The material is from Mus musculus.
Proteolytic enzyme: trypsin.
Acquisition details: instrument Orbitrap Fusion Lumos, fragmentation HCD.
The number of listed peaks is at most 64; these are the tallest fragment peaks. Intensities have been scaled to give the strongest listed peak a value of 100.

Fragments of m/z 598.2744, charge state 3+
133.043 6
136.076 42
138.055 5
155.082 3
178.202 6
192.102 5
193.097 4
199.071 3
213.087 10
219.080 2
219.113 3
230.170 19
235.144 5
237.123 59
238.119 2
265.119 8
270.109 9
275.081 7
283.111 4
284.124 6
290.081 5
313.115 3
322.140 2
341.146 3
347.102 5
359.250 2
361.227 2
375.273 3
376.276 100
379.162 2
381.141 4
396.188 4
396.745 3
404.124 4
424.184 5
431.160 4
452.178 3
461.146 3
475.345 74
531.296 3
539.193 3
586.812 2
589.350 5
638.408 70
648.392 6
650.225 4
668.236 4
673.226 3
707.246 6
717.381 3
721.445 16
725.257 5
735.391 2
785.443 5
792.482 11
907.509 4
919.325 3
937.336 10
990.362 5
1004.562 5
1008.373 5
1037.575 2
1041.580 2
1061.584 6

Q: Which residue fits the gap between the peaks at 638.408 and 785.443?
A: The separation is 147.035, consistent with methionine (M) with oxidation at residue mass 147.035.

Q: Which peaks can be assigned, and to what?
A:
376.28,y1+ +K[TMT6plex]
475.35,y2+ +V
638.41,y3+ +Y
785.44,y4+ +M[Oxidation]
265.12,b2+ +TY
322.14,b3+ +G
379.16,b4+ +G
539.19,b5+ +C[Carbamidomethyl]
668.24,b6+ +E
725.26,b7+ +G
937.34,b9+ +PD
1008.37,b10+ +A
359.25,y1-NH3+
721.45,y4-CH4SO+
792.48,y5-CH4SO+
907.51,y6-CH4SO+
1004.56,y7-CH4SO+
1061.58,y8-CH4SO+
650.23,b6-H2O+
707.25,b7-H2O+
919.33,b9-H2O+
990.36,b10-H2O+
237.12,a2+
155.08,int(GP)
213.09,int(PD)
219.08,int(AM[Oxidation])
270.11,int(GPD)
275.08,int(GGC[Carbamidomethyl])
284.12,int(EGP)
290.08,int(C[Carbamidomethyl]E)
341.15,int(GPDA)
347.10,int(GC[Carbamidomethyl]E)
404.12,int(GGC[Carbamidomethyl]E)
431.16,int(PDAM[Oxidation])
133.04,C(cam) immonium
136.08,Y immonium
230.17,intact tag

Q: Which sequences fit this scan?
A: TYGGC[Carbamidomethyl]EGPDAM[Oxidation]YVK[TMT6plex] (0.99)

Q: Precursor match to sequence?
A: The calculated m/z equals 598.2743; accordingly, the error equals +0.2 ppm.

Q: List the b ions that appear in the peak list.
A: b2, b3, b4, b5, b6, b7, b9 and b10.

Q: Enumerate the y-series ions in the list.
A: y1, y2, y3 and y4.